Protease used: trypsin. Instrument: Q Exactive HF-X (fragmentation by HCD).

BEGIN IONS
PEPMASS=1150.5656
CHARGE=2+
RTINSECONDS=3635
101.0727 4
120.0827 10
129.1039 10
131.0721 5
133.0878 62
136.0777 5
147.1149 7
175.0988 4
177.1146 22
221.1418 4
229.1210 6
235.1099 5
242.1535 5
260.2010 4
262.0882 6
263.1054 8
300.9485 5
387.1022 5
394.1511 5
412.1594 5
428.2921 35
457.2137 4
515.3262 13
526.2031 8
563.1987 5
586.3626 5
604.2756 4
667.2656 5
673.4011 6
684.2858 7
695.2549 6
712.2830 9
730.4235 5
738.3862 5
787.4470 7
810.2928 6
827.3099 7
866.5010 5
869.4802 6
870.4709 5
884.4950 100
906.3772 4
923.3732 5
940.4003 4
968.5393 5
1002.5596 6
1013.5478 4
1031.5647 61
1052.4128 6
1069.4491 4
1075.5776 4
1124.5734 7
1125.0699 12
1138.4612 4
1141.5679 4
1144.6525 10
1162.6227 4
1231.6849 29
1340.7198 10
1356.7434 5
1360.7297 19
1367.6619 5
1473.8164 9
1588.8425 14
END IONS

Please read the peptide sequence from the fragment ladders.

For precursor m/z 1150.5656 and charge 2+: neutral mass 2299.117 Da.

y ions read from the C-terminal end; the starting point is water plus a proton (19.018):
y1 147.1149: +128.0971 = K
y2 260.2010: +113.0861 = L/I
y4 428.2921: +168.0911 = a gap, perhaps A + P
y5 515.3262: +87.0341 = S
y6 586.3626: +71.0364 = A
y7 673.4011: +87.0385 = S
y8 730.4235: +57.0224 = G
y9 787.4470: +57.0235 = G
y10 884.4950: +97.0480 = P
y11 1031.5647: +147.0697 = F
y12 1144.6525: +113.0878 = L/I
y13 1231.6849: +87.0324 = S
y14 1360.7297: +129.0448 = E
y15 1473.8164: +113.0867 = L/I
y16 1588.8425: +115.0261 = D
Between the last y ion and the whole peptide (MH+): 711.28 = a stretch that the mass alone does not identify

The b series is read from the N-terminus and starts from a proton (1.007):
b? 412.1594: +411.1521 = a stretch that the mass alone does not identify
b? 526.2031: +114.0437 = N
b? 712.2830: +186.0799 = W
b? 827.3099: +115.0269 = D
b? 940.4003: +113.0904 = L/I
b? 1069.4491: +129.0488 = E

Result: <411.1521>NWDLESLFPGGSAS<168.0911>LK, incomplete where a mass is shown. L is written for L/I.

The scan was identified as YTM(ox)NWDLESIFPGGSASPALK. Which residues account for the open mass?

YTM(ox) accounts for the 411.1521 gap (calc. 411.146).
PA accounts for the 168.0911 gap (calc. 168.090).
Its calculated mass is 2299.083 Da, and the precursor gives 2299.117.

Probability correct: 99%
Identified fragments: 120.0827 (immonium F), 129.1039 (y1-H2O), 136.0777 (immonium Y), 147.1149 (y1), 229.1210 (int(DL)), 260.2010 (y2), 262.0882 (int(M(ox)N)), 394.1511 (b3-H2O), 412.1594 (b3), 428.2921 (y4), 457.2137 (int(PGGSAS)), 515.3262 (y5), 526.2031 (b4), 563.1987 (int(M(ox)NWD)), 586.3626 (y6), 673.4011 (y7), 684.2858 (a5), 695.2549 (b5-NH3), 712.2830 (b5), 730.4235 (y8), 787.4470 (y9), 810.2928 (b6-NH3), 827.3099 (b6), 884.4950 (y10), 923.3732 (b7-NH3), 940.4003 (b7), 1013.5478 (y11-H2O), 1031.5647 (y11), 1052.4128 (b8-NH3), 1069.4491 (b8), 1138.4612 (b9-H2O), 1141.5679 (precursor-H2O²⁺), 1144.6525 (y12), 1231.6849 (y13), 1360.7297 (y14), 1473.8164 (y15), 1588.8425 (y16)